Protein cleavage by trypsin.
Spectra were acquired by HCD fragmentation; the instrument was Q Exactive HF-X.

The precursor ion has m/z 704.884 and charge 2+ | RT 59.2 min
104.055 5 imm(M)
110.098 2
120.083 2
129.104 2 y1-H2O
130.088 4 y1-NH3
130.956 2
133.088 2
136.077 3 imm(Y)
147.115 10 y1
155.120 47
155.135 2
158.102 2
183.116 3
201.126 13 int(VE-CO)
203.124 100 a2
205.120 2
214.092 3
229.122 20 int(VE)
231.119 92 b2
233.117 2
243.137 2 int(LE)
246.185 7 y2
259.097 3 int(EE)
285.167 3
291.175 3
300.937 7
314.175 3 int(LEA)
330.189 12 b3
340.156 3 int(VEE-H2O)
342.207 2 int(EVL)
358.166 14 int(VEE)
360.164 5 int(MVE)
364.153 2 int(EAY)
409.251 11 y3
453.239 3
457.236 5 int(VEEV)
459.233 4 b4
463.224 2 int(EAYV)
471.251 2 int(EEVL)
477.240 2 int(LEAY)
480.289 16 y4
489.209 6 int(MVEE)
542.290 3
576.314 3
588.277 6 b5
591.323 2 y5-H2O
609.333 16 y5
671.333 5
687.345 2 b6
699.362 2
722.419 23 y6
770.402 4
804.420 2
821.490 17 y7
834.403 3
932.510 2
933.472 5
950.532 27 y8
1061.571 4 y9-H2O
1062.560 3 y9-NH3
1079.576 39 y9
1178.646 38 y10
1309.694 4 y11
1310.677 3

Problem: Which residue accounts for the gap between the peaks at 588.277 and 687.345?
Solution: The spacing of 99.068 matches valine (V), whose residue mass is 99.068.

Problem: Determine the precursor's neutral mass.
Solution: Taking the proton mass 1.00728 off the m/z and then multiplying by 2 gives 1407.753 Da.

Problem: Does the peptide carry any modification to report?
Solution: No, there is none to report.

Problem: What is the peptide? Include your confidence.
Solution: VMVEEVLEAYVK (almost certain, 99%)

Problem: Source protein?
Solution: Phosphate-specific transport system accessory protein PhoU (phoU, A0A2R7ZYM6, Carnobacterium divergens), residues 129 to 140.

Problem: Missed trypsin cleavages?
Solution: There are none.

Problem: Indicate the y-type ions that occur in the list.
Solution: y1, y2, y3, y4, y5, y6, y7, y8, y9, y10 and y11.